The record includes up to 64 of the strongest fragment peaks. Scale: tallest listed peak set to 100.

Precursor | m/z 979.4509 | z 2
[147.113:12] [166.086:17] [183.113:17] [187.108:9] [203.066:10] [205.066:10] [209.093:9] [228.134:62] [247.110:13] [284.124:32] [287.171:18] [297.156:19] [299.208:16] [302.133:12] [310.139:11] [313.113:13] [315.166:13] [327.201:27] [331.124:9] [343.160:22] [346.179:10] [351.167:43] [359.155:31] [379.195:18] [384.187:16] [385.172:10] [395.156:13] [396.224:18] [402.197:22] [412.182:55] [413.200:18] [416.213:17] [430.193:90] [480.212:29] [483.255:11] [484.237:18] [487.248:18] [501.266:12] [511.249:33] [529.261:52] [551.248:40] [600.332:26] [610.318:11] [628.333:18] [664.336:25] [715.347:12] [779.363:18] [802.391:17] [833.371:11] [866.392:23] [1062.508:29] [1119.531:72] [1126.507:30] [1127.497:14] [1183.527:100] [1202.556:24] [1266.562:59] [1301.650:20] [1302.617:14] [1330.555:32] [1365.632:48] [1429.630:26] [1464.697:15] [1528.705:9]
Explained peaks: 147.113 (y1), 351.167 (y3), 480.212 (y4), 551.248 (y5), 664.336 (y6), 779.363 (y7), 866.392 (y8), 1126.507 (y10), 1183.527 (y11), 1330.555 (y12), 1429.630 (y13), 1528.705 (y14), 203.066 (b2), 302.133 (b3), 359.155 (b4), 430.193 (b5), 529.261 (b6), 628.333 (b7), 287.171 (y3-CH4SO), 416.213 (y4-CH4SO), 487.248 (y5-CH4SO), 802.391 (y8-CH4SO), 1062.508 (y10-CH4SO), 1119.531 (y11-CH4SO), 1266.562 (y12-CH4SO), 1365.632 (y13-CH4SO), 1464.697 (y14-CH4SO), 284.124 (b3-H2O), 412.182 (b5-H2O), 511.249 (b6-H2O), 610.318 (b7-H2O), 402.197 (a5), 501.266 (a6), 600.332 (a7), 187.108 (internal SV), 228.134 (internal VGA), 247.110 (internal VM[Oxidation]), 315.166 (internal SVGA), 327.201 (internal VGAV), 346.179 (internal VVM[Oxidation])
Shortlist:
- DSVGAVVM[Oxidation]GPYSDLAEGM[Oxidation]K (99%)
Modified residues: oxidation on M8 and oxidation on M18 | Formula: C82H132N20O31S2 | Theoretical neutral mass: 1956.8809 Da | Intensity explained: 77% | Precursor neutral mass: 1956.887 Da

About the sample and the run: The digesting enzyme was trypsin. Spectra were acquired by HCD fragmentation; the instrument was Q Exactive.